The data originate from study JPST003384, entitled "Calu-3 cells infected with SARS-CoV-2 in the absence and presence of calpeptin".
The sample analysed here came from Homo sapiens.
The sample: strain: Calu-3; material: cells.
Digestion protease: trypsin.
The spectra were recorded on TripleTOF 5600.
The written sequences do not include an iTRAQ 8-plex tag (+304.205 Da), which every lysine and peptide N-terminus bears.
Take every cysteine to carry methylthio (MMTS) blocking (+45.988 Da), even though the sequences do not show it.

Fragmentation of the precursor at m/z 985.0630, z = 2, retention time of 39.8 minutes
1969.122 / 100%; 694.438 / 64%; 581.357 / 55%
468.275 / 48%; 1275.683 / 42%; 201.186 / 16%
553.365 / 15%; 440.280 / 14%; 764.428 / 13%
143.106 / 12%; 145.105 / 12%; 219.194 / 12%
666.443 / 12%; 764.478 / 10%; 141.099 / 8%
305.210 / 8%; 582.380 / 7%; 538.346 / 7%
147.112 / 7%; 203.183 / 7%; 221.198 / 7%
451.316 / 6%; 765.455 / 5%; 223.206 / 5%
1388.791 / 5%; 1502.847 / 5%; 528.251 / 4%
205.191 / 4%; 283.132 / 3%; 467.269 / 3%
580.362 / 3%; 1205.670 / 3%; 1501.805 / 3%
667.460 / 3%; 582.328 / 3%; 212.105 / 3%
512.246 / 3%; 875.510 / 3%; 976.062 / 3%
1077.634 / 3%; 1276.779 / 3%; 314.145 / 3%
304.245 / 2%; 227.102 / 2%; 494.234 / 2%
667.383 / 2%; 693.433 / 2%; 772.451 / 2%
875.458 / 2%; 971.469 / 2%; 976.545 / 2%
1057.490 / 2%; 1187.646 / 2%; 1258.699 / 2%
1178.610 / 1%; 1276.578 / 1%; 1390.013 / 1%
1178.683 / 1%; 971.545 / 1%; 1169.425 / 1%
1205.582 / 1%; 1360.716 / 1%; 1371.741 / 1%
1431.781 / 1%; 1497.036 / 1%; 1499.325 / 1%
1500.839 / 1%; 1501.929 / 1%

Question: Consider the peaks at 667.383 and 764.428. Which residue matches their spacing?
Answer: The match is proline (P): gap 97.045, residue mass 97.053.

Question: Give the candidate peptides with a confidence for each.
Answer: YLIPNATQPESK (confidence 99%)

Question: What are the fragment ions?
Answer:
* 451.316 = y1
* 538.346 = y2
* 667.383 = y3
* 764.428 = y4
* 1178.610 = y8
* 1275.683 = y9
* 1388.791 = y10
* 468.275 = b1
* 581.357 = b2
* 694.438 = b3
* 1077.634 = b7
* 1205.670 = b8
* 1431.781 = b10
* 875.458 = y5-NH3
* 1371.741 = y10-NH3
* 1187.646 = b8-H2O
* 1501.805 = b11-NH3
* 440.280 = a1
* 553.365 = a2
* 666.443 = a3
* 976.062 = prec-H2O²⁺
* 976.545 = prec-NH3²⁺
* 1969.122 = prec
* 227.102 = PE internal
* 512.246 = PNATQ internal
* 305.210 = tag ion